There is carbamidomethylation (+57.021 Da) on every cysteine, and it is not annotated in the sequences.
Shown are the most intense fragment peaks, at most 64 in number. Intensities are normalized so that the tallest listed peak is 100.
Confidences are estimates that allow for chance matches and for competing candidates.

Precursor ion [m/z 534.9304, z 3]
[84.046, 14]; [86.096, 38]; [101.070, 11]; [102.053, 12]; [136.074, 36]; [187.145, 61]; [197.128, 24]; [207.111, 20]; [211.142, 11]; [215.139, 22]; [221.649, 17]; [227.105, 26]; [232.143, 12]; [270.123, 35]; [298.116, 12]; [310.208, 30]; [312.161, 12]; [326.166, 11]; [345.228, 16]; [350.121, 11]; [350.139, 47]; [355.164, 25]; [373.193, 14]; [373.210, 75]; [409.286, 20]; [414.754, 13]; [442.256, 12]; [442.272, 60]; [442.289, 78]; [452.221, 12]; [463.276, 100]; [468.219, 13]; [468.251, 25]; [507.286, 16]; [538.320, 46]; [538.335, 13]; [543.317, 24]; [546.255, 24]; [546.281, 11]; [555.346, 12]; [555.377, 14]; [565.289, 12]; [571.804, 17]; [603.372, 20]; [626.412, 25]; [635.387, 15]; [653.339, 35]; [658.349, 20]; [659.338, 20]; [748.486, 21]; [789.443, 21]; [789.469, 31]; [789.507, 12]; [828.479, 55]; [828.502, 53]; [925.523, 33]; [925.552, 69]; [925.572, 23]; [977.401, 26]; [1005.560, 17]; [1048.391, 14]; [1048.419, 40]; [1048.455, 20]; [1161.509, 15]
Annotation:
- 84.046: a1
- 86.096: Imm-L/I
- 136.074: Imm-Y
- 232.143: y2
- 270.123: a2
- 298.116: b2
- 345.228: y3
- 442.289: y4
- 507.286: y9(2+)
- 538.335: y5-NH3
- 571.804: y10(2+)
- 626.412: y6
- 653.339: y11(2+)
- 789.469: y7
- 977.401: b7
- 1048.419: b8
- 1161.509: b9
Best candidate: [-17.0265]-QWYESHYALPLGR
Confidence in the match: firm, 99%
Modifications: cyclisation to pyroglutamate on the N-terminus | Elemental formula: C76H103N19O20 | Explained intensity: 27% | Cleavages seen: 9 of 12 | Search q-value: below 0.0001 | Organism: Homo sapiens | Order not fixed by the main ion series: Q1-W2, S5-H6, G12-R13

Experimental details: The sample originates from Homo sapiens. The digest was prepared with trypsin. Instrument | TripleTOF 5600.